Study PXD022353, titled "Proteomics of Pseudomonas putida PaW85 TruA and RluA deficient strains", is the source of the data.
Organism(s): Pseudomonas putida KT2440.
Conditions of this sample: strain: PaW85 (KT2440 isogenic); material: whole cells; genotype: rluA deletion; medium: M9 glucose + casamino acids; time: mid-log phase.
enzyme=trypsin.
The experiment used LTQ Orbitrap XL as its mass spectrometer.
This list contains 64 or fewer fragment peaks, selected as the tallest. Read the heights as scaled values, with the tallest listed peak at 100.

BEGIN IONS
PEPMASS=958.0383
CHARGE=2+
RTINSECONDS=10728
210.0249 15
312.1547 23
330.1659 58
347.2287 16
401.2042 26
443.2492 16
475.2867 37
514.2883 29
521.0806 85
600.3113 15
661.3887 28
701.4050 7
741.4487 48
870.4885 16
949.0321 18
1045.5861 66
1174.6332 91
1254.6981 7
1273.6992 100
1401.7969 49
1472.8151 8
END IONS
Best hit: LSELAKVEGDVISVQSLK
Confidence: confident
Modified residues: none | Formula: C84H147N21O29 | Precursor mass error: -2.8 ppm | Bonds covered: 9 of 17 | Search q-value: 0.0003 | Organism: Pseudomonas putida | Precursor neutral mass: 1914.062 Da | Order not shown by the fragments: L1-E3, G9-I12, S13-V14, S16-K18
Identified fragments: 312.15: b(3)-18, 330.17: b(3), 347.23: y(3), 401.20: internal SELA, 443.25: b(4), 475.29: y(4), 514.29: b(5), 661.39: y(6), 701.41: y(13)^2, 741.45: b(7), 870.49: b(8), 949.03: prec-18^2, 1045.59: y(10), 1174.63: y(11), 1254.70: b(12), 1273.70: y(12), 1401.80: y(13), 1472.82: y(14)